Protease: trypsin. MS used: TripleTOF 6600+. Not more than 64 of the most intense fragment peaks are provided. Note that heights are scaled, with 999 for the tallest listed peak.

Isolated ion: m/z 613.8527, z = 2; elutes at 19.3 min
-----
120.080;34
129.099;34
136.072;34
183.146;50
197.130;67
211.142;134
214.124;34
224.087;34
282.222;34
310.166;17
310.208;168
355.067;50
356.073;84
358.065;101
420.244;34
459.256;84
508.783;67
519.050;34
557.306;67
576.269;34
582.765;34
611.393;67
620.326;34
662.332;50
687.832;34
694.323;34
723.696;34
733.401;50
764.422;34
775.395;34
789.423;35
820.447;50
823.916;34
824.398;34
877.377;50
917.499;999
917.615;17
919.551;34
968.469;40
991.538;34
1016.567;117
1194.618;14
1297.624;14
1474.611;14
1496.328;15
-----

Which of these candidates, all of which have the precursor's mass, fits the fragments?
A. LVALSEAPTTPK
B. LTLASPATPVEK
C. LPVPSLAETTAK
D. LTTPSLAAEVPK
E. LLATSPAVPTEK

Answer C: LPVPSLAETTAK. The b and y ions that match come to 1 for A, 1 for B, 11 for C, 1 for D and 1 for E.

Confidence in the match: 99%
Fragment annotation:
917.50: y9
310.21: b3
211.14: b2
1016.57: y10
459.26: y9(2+)
508.78: y10(2+)
557.31: y11(2+)
183.15: a2
733.40: y7
820.45: y8
620.33: y6
282.22: a3
420.24: y4
991.54: b10-H2O